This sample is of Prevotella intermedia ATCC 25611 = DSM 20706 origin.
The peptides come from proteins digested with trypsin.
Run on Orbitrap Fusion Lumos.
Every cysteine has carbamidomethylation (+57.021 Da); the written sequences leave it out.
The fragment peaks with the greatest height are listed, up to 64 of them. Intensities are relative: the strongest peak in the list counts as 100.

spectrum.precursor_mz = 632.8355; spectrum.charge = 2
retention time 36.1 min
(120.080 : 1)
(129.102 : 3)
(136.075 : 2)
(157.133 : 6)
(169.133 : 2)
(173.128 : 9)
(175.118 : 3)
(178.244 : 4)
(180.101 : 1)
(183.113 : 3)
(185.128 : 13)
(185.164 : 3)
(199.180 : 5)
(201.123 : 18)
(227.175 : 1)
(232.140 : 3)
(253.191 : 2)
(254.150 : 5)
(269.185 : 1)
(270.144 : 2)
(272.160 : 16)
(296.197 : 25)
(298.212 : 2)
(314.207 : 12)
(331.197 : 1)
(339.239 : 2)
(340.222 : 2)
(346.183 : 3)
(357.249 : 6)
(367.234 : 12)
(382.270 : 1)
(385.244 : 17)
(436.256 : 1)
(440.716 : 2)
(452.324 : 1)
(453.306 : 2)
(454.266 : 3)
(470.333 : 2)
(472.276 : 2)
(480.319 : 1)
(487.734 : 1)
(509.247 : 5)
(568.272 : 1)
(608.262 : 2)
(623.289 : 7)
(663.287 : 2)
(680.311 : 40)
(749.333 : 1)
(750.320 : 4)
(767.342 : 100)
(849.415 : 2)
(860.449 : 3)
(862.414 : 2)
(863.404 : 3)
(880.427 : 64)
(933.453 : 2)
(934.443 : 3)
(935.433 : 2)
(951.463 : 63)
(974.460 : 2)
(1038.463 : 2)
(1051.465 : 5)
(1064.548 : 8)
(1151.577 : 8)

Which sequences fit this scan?
  LSIALSGNYNGR (prob. 99%)

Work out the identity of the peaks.
136.075,imm(Y)
157.133,int. IA-CO
173.128,a2
175.118,y1
183.113,b2-H2O
185.128,int. IA
201.123,b2
232.140,y2
254.150,int. SIA-H2O
272.160,int. SIA
296.197,b3-H2O
298.212,int. IAL
314.207,b3
346.183,y3
357.249,a4
367.234,b4-H2O
385.244,b4
440.716,y8++
480.319,b5-H2O
509.247,y4
623.289,y5
663.287,y6-NH3
680.311,y6
749.333,y7-H2O
750.320,y7-NH3
767.342,y7
862.414,y8-H2O
863.404,y8-NH3
880.427,y8
933.453,y9-H2O
934.443,y9-NH3
951.463,y9
1064.548,y10
1151.577,y11

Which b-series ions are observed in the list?
b2, b3 and b4.

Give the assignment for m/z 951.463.
The identity of the m/z 951.463 peak is y9: the last 9 residues (ALSGNYNGR), charge 1+.

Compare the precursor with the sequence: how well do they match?
The calculated value is m/z 632.8359, and the resulting error is -0.6 ppm.

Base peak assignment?
The peak at m/z 767.342 is y7: the last 7 residues (SGNYNGR), charge 1+.